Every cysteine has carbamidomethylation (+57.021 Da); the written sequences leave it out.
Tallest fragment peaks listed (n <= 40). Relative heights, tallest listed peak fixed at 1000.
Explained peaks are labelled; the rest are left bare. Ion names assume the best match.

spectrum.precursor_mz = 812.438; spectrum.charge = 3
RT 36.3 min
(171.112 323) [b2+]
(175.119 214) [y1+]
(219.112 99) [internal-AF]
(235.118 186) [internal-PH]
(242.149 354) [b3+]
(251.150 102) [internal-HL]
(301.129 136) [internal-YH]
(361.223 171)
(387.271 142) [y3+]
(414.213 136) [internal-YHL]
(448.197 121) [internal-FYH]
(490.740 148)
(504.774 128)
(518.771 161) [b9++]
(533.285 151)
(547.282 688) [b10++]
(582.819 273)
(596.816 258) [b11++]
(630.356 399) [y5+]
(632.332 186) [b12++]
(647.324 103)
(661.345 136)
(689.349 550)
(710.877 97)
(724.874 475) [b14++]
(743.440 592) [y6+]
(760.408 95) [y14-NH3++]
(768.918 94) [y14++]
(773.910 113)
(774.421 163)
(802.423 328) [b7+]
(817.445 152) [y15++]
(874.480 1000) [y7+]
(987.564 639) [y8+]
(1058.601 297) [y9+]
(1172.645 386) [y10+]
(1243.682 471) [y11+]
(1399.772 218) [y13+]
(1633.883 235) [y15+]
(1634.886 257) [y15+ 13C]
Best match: LGAFYHLPHGVANALMINEVIR
Posterior probability: 0.99
Molecular formula: C112H175N31O28S | Explained intensity: 81% | Cleavages seen: 15 of 21 | Protein: Aldehyde-alcohol dehydrogenase (Cthe_0423, A3DCI2) | Protein positions: 736-757

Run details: The enzyme used for digestion was trypsin. Fragmentation was carried out by HCD, with Q Exactive as the instrument.